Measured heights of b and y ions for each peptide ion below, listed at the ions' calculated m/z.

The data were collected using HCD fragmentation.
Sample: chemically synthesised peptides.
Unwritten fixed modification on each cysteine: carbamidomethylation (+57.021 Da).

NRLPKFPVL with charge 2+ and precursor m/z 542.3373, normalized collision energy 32
132.1019 5 y1
231.1703 11 y2
271.1513 17 b2
305.1952 2 b5++
328.2231 70 y3
378.7294 25 b6++
384.2354 28 b3
427.2558 50 b7++
475.2915 13 y4
476.7900 37 b8++
481.2881 3 b4
609.3831 62 b5
700.4392 3 y6
756.4515 100 b6
813.5233 1 y7

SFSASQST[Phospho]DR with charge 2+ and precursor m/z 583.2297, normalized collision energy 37
175.1190 66 y1
235.1077 100 b2
290.1459 46 y2
322.1397 33 b3
387.1449 6 y6++
393.1768 6 b4
558.1920 9 y4
686.2505 4 y5
773.2825 48 y6
844.3196 25 y7
931.3517 56 y8

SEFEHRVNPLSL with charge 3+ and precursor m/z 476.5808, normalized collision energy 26
132.1019 37 y1
217.0819 9 b2
219.1339 43 y2
364.1503 2 b3
393.6801 2 b6++
493.1929 1 b4
500.2358 100 b8++
548.7621 72 b9++
605.3042 52 b10++
630.2518 1 b5
648.8202 52 b11++
885.4213 3 b7
999.4643 16 b8